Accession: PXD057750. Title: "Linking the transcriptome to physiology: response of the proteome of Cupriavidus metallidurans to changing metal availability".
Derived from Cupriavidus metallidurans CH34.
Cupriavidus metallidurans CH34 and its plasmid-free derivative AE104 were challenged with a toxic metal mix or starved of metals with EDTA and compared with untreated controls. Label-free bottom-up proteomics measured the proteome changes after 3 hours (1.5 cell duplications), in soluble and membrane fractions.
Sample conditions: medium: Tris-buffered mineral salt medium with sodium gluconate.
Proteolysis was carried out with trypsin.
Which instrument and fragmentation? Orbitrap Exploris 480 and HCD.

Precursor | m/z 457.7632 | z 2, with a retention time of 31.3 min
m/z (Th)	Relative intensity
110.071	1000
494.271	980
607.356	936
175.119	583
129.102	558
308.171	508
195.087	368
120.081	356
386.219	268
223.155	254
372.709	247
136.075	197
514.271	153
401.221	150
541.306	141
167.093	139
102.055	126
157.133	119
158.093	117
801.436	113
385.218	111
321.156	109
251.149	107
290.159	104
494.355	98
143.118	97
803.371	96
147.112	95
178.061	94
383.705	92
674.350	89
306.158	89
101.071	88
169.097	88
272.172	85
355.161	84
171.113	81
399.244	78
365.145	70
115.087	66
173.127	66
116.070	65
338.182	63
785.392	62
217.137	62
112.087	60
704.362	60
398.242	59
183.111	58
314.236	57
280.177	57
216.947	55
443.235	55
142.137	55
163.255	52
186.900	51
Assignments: {"175.119": "y1", "338.182": "y2", "494.271": "y4", "607.356": "y5", "372.709": "y6^2", "801.436": "y7", "401.221": "y7^2", "171.113": "b2", "308.171": "b3", "158.093": "y1-17", "321.156": "y2-17", "290.159": "b3-18", "143.118": "a2", "280.177": "a3", "167.093": "internal-GH-28", "195.087": "internal-GH", "223.155": "internal-HI-28", "251.149": "internal-HI", "110.071": "immonium H", "112.087": "immonium R-17", "136.075": "immonium Y"}
Plausible peptides:
  IGHIGVYR (very strong)
Modified residues: none | Molecular formula: C42H67N13O10 | Calculated monoisotopic mass: 913.5134 Da | Matched intensity: 62% | Order taken from the database: G5-V6